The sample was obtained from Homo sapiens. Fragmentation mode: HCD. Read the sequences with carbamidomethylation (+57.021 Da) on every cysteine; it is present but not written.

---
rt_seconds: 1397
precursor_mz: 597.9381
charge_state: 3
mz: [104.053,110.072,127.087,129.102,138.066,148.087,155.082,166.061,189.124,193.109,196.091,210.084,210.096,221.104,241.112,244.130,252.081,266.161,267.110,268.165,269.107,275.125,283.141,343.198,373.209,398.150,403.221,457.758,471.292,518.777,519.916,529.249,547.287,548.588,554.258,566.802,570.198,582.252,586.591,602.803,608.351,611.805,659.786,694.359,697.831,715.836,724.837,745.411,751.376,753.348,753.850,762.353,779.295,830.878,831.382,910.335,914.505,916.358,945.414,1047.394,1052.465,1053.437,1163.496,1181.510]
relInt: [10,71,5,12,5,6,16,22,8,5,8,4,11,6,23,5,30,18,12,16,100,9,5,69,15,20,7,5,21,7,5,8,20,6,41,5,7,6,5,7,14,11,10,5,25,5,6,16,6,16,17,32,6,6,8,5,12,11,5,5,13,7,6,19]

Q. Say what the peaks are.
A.
mz,ion
104.053,immonium M
110.072,immonium H
127.087,int(GP-CO)
155.082,int(GP)
189.124,y2
241.112,a2
266.161,int(HK)
267.110,int(HE)
268.165,int(PGL)
269.107,b2
275.125,int(HH)
343.198,y4
373.209,y7 2+
398.150,b3
403.221,int(HHK)
471.292,y5
518.777,y10 2+
547.287,y11 2+
554.258,y16 3+
570.198,b5
602.803,y12-H2O 2+
608.351,y6
611.805,y12 2+
694.359,int(PGHHHK)
697.831,y14 2+
745.411,y7
753.348,y15-H2O 2+
753.850,y15-H2O 2+ isotope
762.353,y15 2+
830.878,y16 2+
831.382,y16 2+ isotope
910.335,b9
1047.394,b10

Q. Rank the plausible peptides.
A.
1. MHEGDEGPGHHHKPGLG | very strong